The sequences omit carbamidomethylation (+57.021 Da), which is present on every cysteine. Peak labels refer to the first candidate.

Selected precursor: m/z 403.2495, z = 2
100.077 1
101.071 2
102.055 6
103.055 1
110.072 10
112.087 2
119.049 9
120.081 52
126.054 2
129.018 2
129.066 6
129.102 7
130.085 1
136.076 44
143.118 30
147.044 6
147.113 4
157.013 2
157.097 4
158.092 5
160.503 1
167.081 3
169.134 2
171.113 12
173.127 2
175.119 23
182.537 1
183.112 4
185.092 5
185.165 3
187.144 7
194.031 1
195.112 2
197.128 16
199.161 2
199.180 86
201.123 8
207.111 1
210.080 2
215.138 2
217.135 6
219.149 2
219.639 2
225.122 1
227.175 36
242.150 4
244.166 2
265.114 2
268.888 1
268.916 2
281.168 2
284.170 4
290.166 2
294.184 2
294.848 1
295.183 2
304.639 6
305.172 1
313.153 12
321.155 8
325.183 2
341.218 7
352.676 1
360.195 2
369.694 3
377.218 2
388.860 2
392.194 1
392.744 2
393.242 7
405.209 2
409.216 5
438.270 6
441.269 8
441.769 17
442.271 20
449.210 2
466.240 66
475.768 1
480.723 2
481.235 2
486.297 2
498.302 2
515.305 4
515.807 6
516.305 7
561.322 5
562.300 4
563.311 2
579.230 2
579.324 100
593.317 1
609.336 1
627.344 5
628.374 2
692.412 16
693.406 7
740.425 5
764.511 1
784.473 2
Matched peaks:
101.071  int GA-CO
112.087  imm. R-NH3
129.066  int GA
136.076  imm. Y
143.118  int IG-CO
158.092  y1-NH3
171.113  int IG
175.119  y1
199.180  a2
227.175  b2
242.150  int IGA
290.166  y5²⁺
321.155  y2-NH3
392.194  y3-NH3
409.216  y3
449.210  y4-NH3
466.240  y4
562.300  y5-NH3
579.324  y5
692.412  y6
Sequence: LLIGAYR
Estimated probability: 95%
Close rivals: nothing close
Modifications: none; Chemical formula: C38H64N10O9; Monoisotopic mass: 804.4858 Da; Share of listed intensity explained: 56%; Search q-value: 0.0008; Neutral mass: 804.484 Da; Residues the ladder does not order: A5-Y6

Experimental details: The specimen is from Mus musculus. Sample conditions: strain: E14 embryonic stem cells; material: nuclear extract; genotype: endogenous N-terminal FLAG-HA-tagged Kat6b; treatment: FLAG affinity purification, bait KAT6B; extract: anti-FLAG pull-down eluate, in-gel trypsin digest. The protease used was trypsin. Spectra were recorded on Orbitrap Fusion Lumos using HCD fragmentation.